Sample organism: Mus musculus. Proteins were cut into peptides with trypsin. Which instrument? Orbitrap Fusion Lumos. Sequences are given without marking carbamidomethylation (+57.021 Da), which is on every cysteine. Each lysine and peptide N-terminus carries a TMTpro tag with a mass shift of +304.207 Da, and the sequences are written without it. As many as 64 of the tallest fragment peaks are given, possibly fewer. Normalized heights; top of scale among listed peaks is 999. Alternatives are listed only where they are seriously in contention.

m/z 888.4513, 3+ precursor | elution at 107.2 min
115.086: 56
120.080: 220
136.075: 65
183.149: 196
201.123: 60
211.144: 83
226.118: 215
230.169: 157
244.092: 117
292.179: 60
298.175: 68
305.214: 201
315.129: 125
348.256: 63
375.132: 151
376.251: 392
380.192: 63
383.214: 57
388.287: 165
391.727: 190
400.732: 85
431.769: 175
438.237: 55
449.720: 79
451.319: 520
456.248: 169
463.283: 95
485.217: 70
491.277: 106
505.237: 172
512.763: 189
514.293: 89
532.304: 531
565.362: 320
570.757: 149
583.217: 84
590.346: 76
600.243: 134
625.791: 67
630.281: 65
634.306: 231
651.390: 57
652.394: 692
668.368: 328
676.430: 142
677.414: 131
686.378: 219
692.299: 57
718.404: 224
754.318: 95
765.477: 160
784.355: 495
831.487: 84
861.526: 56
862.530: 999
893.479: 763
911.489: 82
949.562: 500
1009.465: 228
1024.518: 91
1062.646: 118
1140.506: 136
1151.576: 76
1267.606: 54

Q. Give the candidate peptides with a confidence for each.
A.
- ASS(ph)PGPQMQDAFLSPLSNK	almost certain

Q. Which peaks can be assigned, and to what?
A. 862.53 = y5 | 652.39 = y3 | 532.30 = b3-H3PO4 | 451.32 = y1 | 949.56 = y6 | 784.36 = b5 | 376.25 = b1 | 565.36 = y2 | 1009.47 = b7 | 120.08 = immonium F | 686.38 = b5-H3PO4 | 226.12 = internal PQ | 305.21 = intact tag | 183.15 = internal PL-CO | 431.77 = y5^2 | 765.48 = y4 | 375.13 = internal MQD | 1140.51 = b8 | 600.24 = internal PQMQD | 315.13 = internal QDA | 1062.65 = y7 | 244.09 = internal QD | 463.28 = b2 | 211.14 = internal PL | 911.49 = b7-H3PO4 | 485.22 = internal PQMQ | 298.18 = internal LSP | 630.28 = b3 | 380.19 = internal PGPQ | 348.26 = a1 | 201.12 = internal LS

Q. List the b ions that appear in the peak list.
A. b1, b2, b3, b5, b7 and b8.